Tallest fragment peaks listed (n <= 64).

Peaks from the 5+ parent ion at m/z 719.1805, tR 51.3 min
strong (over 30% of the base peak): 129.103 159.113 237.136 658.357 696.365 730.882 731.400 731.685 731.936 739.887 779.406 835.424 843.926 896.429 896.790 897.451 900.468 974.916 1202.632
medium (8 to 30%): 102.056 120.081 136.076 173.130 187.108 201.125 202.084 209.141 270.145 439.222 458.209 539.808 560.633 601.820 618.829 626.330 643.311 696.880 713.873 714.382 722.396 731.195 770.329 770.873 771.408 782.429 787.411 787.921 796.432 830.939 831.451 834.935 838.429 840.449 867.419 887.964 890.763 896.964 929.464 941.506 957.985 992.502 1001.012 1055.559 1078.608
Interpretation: HVIEFKPLNPSESISNLENQIFNGLKGFYEK
Chance of being right: 0.99
PTMs: none
Share of listed intensity explained: 63%
Backbone bonds with an ion: 17 of 30
Organism: Methanococcus maripaludis
Fragment ions: 102.056 -> E immonium; 120.081 -> F immonium; 129.103 -> y1-H2O; 136.076 -> Y immonium; 173.130 -> int. SI-CO; 201.125 -> int. SI; 202.084 -> int. SN; 209.141 -> a2; 237.136 -> b2; 439.222 -> y3; 539.808 -> b9(2+); 601.820 -> y10(2+); 626.330 -> b5; 643.311 -> y5; 658.357 -> y11(2+); 696.365 -> b12(2+); 713.873 -> y12-NH3(2+); 722.396 -> y12(2+); 730.882 -> b13-H2O(2+); 739.887 -> b13(2+); 771.408 -> y6; 779.406 -> y13(2+); 787.411 -> b14-H2O(2+); 787.921 -> b14-NH3(2+); 796.432 -> b14(2+); 830.939 -> b15-H2O(2+); 834.935 -> y14-H2O(2+); 835.424 -> y14-NH3(2+); 843.926 -> y14(2+); 887.964 -> b16-H2O(2+); 896.964 -> b16(2+); 900.468 -> y15(2+); 941.506 -> y8; 992.502 -> y17-NH3(2+); 1001.012 -> y17(2+); 1055.559 -> y9; 1078.608 -> b9; 1202.632 -> y10

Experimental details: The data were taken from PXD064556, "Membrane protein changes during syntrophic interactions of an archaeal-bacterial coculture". Species listed for the study: Nitratidesulfovibrio vulgaris str. Hildenborough and Methanococcus maripaludis S2. The proteins had been digested by trypsin. Instrument: Orbitrap Exploris 480 (fragmentation by HCD).